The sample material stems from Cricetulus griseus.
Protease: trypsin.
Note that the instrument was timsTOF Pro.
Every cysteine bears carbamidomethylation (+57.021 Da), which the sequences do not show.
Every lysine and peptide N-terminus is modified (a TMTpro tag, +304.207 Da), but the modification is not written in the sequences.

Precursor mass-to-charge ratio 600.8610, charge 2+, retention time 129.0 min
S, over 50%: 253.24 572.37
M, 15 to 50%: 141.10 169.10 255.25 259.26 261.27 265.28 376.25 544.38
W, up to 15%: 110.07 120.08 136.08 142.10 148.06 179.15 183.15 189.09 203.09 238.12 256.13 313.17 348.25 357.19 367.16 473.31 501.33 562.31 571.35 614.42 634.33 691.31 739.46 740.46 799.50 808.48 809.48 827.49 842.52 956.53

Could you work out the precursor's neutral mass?
Evaluating 2 × (m/z − 1.00728) gives 1199.707 Da.

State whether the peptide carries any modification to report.
None to report.

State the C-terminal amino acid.
Leucine or isoleucine, i.e. L/I.

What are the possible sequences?
- APVPASELL, very high, 98%

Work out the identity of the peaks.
{"b3": 572.37, "b1": 376.25, "a3": 544.38, "b5": 740.46, "b6-H2O": 809.48, "PAS internal": 256.13, "b6": 827.49, "a1": 348.25, "a6": 799.50, "b7": 956.53}